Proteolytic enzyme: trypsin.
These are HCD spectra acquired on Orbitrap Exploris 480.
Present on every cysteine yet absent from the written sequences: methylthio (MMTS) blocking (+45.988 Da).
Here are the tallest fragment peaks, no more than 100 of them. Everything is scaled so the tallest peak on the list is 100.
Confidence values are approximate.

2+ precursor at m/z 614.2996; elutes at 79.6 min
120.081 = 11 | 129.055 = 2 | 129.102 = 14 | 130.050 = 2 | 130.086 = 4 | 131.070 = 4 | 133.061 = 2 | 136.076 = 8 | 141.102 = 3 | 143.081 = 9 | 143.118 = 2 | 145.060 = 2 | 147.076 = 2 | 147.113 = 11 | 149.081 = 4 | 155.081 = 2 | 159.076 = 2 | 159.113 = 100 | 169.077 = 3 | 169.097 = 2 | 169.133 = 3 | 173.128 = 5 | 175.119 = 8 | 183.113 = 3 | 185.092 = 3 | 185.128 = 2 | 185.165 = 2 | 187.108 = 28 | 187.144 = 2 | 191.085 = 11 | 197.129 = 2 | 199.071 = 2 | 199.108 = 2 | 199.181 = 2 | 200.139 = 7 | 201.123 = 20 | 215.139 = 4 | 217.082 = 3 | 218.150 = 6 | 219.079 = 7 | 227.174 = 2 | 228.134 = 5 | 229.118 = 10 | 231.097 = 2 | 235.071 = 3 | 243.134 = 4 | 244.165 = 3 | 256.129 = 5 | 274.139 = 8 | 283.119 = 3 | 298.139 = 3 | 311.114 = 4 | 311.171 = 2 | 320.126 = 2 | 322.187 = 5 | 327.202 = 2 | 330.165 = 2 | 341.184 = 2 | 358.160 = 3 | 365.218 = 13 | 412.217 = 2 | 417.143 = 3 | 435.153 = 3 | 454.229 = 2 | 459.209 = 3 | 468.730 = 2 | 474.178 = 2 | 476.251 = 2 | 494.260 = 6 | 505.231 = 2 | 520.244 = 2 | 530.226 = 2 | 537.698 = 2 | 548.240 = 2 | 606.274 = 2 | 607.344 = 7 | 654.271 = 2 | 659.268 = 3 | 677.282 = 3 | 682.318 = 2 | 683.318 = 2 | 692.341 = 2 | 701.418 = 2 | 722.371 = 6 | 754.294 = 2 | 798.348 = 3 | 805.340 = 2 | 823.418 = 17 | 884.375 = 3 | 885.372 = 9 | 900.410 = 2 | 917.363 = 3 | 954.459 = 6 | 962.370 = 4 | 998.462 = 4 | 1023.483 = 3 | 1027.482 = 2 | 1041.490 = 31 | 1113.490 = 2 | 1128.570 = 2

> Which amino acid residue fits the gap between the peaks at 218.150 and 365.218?
The separation is 147.068, consistent with phenylalanine (F) at residue mass 147.068.

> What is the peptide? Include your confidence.
SVSMTDLEFAK
Estimated probability: 99%

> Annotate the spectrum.
159.113 = a2, 1041.490 = y9, 187.108 = b2, 201.123 = y2-NH3, 823.418 = y7, 129.102 = y1-H2O, 365.218 = y3, 147.113 = y1, 191.085 = int. SM-CO, 120.081 = imm(F), 229.118 = int. DL, 274.139 = b3, 607.344 = y5, 200.139 = y2-H2O, 219.079 = int. SM, 954.459 = y8, 494.260 = y4, 218.150 = y2, 722.371 = y6, 256.129 = b3-H2O, 215.139 = int. LE-CO, 130.086 = y1-NH3, 243.134 = int. LE, 1023.483 = y9-H2O, 459.209 = int. TDLE, 435.153 = int. SMTD, 358.160 = int. DLE, 217.082 = int. TD, 330.165 = int. TDL, 476.251 = y4-H2O, 199.071 = int. TD-H2O, 320.126 = int. SMT, 169.097 = b2-H2O, 412.217 = y7++, 505.231 = int. DLEF, 468.730 = y8-H2O++